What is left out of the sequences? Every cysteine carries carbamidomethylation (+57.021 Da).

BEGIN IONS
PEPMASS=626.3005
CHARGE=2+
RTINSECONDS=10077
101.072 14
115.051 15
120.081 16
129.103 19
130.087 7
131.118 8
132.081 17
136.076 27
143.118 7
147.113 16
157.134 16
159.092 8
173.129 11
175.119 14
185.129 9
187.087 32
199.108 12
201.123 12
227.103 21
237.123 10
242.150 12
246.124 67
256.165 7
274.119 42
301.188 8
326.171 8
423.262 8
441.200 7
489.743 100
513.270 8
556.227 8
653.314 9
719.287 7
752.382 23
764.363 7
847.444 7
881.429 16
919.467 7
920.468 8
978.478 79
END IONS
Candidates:
  SWPEVDDYLK (99%)
Mods: none
Formula: C58H82N12O19
Calculated mass: 1250.5819 Da
Precursor mass error: +3.6 ppm
Share of listed intensity explained: 67%
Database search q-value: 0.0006
Observed mass: 1250.586 Da
Order not shown by the fragments: S1-W2, Y8-L9
Labelled peaks: y1-18 (129.103) | y1-17 (130.087) | imm(Y) (136.076) | y1 (147.113) | imm(W) (159.092) | int PE-28 (199.108) | int PE (227.103) | a2 (246.124) | b2 (274.119) | int PEV (326.171) | y3 (423.262) | int PEVD (441.200) | y8^2 (489.743) | int PEVDD (556.227) | y5 (653.314) | int PEVDDY (719.287) | y6 (752.382) | y7 (881.429) | y8 (978.478)

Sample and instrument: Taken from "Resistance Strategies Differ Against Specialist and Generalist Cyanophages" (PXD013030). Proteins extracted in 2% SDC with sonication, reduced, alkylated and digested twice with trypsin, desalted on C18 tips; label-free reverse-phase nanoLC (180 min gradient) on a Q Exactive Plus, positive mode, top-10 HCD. The enzyme used for digestion was trypsin. Fragmentation | HCD.